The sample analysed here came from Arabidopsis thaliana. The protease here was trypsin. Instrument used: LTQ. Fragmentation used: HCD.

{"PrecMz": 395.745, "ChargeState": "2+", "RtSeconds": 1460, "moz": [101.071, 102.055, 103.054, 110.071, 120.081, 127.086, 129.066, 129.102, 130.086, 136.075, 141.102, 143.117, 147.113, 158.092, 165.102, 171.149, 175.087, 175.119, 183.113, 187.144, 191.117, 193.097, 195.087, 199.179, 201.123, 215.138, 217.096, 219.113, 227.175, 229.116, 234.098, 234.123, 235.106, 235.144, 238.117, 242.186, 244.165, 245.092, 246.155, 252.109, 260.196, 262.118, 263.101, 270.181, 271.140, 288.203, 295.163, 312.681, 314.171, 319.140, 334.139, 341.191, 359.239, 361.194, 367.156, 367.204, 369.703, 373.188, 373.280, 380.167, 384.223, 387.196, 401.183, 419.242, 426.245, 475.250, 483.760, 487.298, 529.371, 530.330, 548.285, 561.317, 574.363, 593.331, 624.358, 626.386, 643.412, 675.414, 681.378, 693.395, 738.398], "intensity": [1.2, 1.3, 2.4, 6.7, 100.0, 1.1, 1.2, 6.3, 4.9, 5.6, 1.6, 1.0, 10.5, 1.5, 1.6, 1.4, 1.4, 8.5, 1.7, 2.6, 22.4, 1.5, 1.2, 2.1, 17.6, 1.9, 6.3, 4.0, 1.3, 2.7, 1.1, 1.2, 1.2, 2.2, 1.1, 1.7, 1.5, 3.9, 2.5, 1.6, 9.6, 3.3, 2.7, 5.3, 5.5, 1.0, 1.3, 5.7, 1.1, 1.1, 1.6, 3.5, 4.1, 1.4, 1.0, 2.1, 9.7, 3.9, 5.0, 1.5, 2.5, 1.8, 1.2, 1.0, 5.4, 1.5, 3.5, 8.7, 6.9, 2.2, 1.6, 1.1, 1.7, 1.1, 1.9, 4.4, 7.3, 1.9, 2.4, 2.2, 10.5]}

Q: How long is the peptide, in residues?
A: Residues: 7.

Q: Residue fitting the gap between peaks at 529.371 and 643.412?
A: The spacing comes out at 114.041. That corresponds to asparagine (N), residue mass 114.043.

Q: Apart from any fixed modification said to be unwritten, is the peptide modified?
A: None.

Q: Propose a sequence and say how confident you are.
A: {"FNGVILK": "99%"}

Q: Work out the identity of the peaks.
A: {"imm F": 120.081, "y1-H2O+": 129.102, "y1-NH3+": 130.086, "y1+": 147.113, "internal IL-CO": 199.179, "internal IL": 227.175, "a2+": 234.123, "y2-H2O+": 242.186, "b2-NH3+": 245.092, "y2+": 260.196, "b2+": 262.118, "internal GVI": 270.181, "internal NGV": 271.140, "b3+": 319.140, "y3+": 373.280, "internal NGVI": 384.223, "b4-NH3+": 401.183, "y5+": 529.371, "y6-NH3+": 626.386, "y6+": 643.412}
Probably co-isolated: AFDLGGHQIAR (3+, m/z 395.54): y1+ 175.119, b2+ 219.113, y2+ 246.155, b3+ 334.139, y3+ 359.239, y4+ 487.298, y5+ 624.358, y6+ 681.378, y7+ 738.398